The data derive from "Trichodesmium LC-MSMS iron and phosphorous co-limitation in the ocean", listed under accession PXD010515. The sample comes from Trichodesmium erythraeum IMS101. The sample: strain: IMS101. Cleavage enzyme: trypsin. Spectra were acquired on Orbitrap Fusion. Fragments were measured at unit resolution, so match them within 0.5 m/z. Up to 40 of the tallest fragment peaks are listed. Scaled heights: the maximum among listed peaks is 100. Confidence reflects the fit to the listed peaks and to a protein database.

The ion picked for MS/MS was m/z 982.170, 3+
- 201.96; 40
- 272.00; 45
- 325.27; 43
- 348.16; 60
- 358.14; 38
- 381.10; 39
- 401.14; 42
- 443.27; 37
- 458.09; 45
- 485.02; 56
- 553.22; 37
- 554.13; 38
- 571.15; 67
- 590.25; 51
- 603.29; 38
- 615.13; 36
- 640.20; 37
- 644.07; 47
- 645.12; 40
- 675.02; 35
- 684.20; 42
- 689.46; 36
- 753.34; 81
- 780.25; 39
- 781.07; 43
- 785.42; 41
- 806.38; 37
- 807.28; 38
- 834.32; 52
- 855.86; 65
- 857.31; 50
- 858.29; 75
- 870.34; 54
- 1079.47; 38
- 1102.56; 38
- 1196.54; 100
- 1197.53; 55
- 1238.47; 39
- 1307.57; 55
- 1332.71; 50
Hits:
1. VGDEIGIPSYISFLEQPLEPFHITDK | 0.90
Modified residues: none
Elemental formula: C137H206N30O42
Monoisotopic mass: 2943.4906 Da
Taxon: Trichodesmium erythraeum
Neutral mass: 2943.488 Da
Matched peaks: 857.31 y7, 1196.54 y10, 272.00 b3, 401.14 b4, 571.15 b6, 684.20 b7, 1197.53 y10 M+1